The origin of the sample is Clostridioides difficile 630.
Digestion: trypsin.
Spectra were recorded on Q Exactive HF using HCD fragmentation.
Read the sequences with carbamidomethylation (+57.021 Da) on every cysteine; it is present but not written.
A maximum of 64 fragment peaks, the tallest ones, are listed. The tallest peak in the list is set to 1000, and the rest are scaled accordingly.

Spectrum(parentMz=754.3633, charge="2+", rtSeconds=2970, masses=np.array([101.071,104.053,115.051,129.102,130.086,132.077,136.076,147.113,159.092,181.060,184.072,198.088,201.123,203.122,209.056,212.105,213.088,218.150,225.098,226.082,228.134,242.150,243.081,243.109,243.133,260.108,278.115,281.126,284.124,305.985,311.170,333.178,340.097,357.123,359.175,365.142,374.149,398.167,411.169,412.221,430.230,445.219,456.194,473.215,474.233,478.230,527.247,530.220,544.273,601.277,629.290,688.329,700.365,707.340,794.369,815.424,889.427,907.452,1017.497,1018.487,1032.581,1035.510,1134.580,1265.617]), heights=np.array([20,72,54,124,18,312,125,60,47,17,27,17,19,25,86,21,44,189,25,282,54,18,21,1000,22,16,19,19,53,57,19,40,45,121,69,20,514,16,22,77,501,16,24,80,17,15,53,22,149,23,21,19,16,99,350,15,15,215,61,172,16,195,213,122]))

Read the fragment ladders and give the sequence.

The uncharged mass of the precursor at m/z 754.3633 (2+) is 1506.712 Da.

Reading the y ions from the C-terminus, with water plus a proton (19.018) as the start:
y1 147.113: +128.095 = K
y2 218.150: +71.037 = A
y3 333.178: +115.028 = D
y4 430.230: +97.052 = P
y5 544.273: +114.043 = N
y6 707.340: +163.067 = Y
y7 794.369: +87.029 = S
y8 907.452: +113.083 = L/I
y9 1035.510: +128.058 = Q
y10 1134.580: +99.070 = V
y11 1265.617: +131.037 = M
Delta mass, final y ion to intact peptide (MH+): 242.10 = a mass that would fit N + Q

b ions: N-terminus first, starting mass one proton (1.007):
b2 243.109: +242.102 = a mass that would fit N + Q
b3 374.149: +131.040 = M
b4 473.215: +99.066 = V
b5 601.277: +128.062 = Q

Result: [242.102 Da]MVQLSYNPDAK, incomplete where a mass is shown. L = Leu or Ile.

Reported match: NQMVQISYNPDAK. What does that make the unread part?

The gap of 242.102 is NQ, calculated 242.102.
Its calculated mass is 1506.714 Da, and the precursor gives 1506.712.

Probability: 99%
Matched peaks: {"immonium Q": 101.071, "immonium M": 104.053, "y1-H2O": 129.102, "y1-NH3": 130.086, "immonium Y": 136.076, "y1": 147.113, "y2-NH3": 201.123, "internal-NP": 212.105, "internal-PD": 213.088, "y2": 218.150, "b2-H2O": 225.098, "b2-NH3": 226.082, "internal-VQ": 228.134, "internal-QI": 242.150, "b2": 243.109, "internal-QM": 260.108, "internal-YN": 278.115, "internal-PDA": 284.124, "y3": 333.178, "b3-NH3": 357.123, "internal-QMV": 359.175, "b3": 374.149, "internal-NPDA": 398.167, "y4-H2O": 412.221, "y4": 430.230, "b4-NH3": 456.194, "b4": 473.215, "internal-ISYN": 478.230, "y5-NH3": 527.247, "y5": 544.273, "b5": 601.277, "y6": 707.340, "y7": 794.369, "y8": 907.452, "y9-H2O": 1017.497, "y9-NH3": 1018.487, "y9": 1035.510, "y10": 1134.580, "y11": 1265.617}